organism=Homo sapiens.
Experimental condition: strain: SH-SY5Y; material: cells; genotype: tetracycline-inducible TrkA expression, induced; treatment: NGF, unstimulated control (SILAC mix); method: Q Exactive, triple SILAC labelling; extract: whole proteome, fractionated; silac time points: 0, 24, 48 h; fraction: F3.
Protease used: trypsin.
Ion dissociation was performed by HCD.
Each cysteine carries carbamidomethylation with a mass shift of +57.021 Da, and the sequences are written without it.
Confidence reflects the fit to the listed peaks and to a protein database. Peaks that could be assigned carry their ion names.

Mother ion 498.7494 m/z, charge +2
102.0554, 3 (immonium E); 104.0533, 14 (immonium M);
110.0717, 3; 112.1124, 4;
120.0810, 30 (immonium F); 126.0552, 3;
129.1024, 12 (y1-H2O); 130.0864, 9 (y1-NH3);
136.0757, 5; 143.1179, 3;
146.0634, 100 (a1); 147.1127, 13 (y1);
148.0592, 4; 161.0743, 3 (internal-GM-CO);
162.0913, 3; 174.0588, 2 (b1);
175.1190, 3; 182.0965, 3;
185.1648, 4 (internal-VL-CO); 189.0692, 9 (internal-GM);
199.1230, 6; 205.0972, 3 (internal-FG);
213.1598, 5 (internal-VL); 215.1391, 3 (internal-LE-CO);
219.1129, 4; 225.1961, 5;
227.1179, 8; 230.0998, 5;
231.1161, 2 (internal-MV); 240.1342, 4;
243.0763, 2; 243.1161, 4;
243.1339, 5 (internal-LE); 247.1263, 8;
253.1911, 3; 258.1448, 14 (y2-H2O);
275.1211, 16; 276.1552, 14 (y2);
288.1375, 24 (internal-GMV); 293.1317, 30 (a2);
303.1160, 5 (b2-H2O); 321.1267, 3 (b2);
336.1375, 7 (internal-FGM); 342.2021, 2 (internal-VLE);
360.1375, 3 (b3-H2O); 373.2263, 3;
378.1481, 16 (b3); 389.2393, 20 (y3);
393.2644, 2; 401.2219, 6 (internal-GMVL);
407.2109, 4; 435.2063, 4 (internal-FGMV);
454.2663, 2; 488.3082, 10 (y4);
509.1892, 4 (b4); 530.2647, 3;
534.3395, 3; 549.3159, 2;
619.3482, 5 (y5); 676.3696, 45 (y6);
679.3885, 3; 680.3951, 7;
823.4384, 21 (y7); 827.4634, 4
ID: [Acetyl]-MFGMVLEK (confidence 99%)
Formula: C45H73N9O12S2
Calculated monoisotopic mass: 995.4820 Da
Precursor error: +2.2 ppm
Share of listed intensity explained: 78%
Protein's organism: Homo sapiens
Observed mass: 995.484 Da